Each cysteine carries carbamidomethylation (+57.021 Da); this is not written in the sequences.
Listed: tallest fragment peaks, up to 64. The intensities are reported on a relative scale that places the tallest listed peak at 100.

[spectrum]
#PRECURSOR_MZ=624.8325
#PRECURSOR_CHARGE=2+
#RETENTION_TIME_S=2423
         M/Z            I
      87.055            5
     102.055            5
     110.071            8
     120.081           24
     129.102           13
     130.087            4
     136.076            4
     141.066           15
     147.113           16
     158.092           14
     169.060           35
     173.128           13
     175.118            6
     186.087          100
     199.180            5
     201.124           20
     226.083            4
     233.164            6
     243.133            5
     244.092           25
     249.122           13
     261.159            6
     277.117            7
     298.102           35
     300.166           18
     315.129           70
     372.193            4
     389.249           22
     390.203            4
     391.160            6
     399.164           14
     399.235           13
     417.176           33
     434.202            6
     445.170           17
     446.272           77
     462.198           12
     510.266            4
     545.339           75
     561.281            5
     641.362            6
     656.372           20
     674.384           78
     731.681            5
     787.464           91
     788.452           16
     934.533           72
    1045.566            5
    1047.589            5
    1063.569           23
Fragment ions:
m/z 147.113: y1 +K
m/z 389.249: y2 +K(+114.04)
m/z 446.272: y3 +G
m/z 545.339: y4 +V
m/z 674.384: y5 +E
m/z 787.464: y6 +L
m/z 934.533: y7 +F
m/z 1063.569: y8 +E
m/z 186.087: b2 +AN
m/z 315.129: b3 +E
m/z 462.198: b4 +F
m/z 129.102: y1-H2O
m/z 130.087: y1-NH3
m/z 656.372: y5-H2O
m/z 1045.566: y8-H2O
m/z 169.060: b2-NH3
m/z 298.102: b3-NH3
m/z 445.170: b4-NH3
m/z 158.092: a2
m/z 434.202: a4
m/z 226.083: int. NE-H2O
m/z 233.164: int. FL-CO
m/z 243.133: int. LE
m/z 244.092: int. NE
m/z 249.122: int. EF-CO
m/z 261.159: int. FL
m/z 277.117: int. EF
m/z 300.166: int. GK(+114.04)
m/z 372.193: int. EFL-H2O
m/z 390.203: int. EFL
m/z 391.160: int. NEF
m/z 399.235: int. VGK(+114.04)
m/z 87.055: N immonium
m/z 102.055: E immonium
m/z 120.081: F immonium
Sequence: ANEFLEVGK(+114.04)K
Posterior probability: 0.95
Mods: a diglycine remnant of ubiquitin on K9 | Chemical formula: C55H89N15O18 | Precursor mass error: -0.4 ppm | Intensity explained: 85% | Cleavages seen: 8 of 9 | Protein's organism: Mus musculus | Observed mass: 1247.650 Da | Order not shown by the fragments: A1-N2

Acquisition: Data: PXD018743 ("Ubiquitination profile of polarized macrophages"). Organism(s): Mus musculus. Sample details: material: macrophages; treatment: vehicle (PBS); extract: K-ε-GG ubiquitin remnant peptide enrichment. The proteins underwent trypsin digestion. Spectra from Q Exactive, fragmentation method HCD.